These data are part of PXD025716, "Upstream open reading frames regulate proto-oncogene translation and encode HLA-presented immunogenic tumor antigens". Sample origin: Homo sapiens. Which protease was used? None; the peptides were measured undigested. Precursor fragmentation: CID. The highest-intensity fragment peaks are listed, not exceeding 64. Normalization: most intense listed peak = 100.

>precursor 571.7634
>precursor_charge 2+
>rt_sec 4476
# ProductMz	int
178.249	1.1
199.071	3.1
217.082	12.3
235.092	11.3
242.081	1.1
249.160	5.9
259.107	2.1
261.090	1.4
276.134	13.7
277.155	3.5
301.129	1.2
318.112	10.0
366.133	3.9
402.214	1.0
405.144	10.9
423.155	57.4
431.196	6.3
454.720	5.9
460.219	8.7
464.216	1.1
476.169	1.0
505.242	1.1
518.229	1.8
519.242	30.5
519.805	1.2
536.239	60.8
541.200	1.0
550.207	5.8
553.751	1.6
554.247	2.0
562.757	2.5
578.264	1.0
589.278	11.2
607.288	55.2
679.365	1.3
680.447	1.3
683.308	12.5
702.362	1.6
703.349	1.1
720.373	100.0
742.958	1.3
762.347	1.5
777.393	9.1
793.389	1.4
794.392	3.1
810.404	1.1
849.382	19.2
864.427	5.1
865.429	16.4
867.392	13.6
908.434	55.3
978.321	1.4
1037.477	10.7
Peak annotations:
* 217.082 = y2-H2O
* 235.092 = y2
* 259.107 = b2-NH3
* 261.090 = int(ME)
* 276.134 = b2
* 318.112 = int(GME)
* 366.133 = y3
* 405.144 = y4-H2O
* 423.155 = y4
* 431.196 = int(LGME)
* 460.219 = b4
* 518.229 = y5-H2O
* 536.239 = y5
* 562.757 = parent-H2O 2+
* 589.278 = b5-H2O
* 607.288 = b5
* 683.308 = y6
* 702.362 = b6-H2O
* 703.349 = b6-NH3
* 720.373 = b6
* 777.393 = b7
* 849.382 = y8-H2O
* 867.392 = y8
* 908.434 = b8
* 1037.477 = b9
Peptide: FQPSFLGMES (confidence 50%); alternatively FQPSFIGMES (confidence 50%)
I/L variants: identical fragment masses.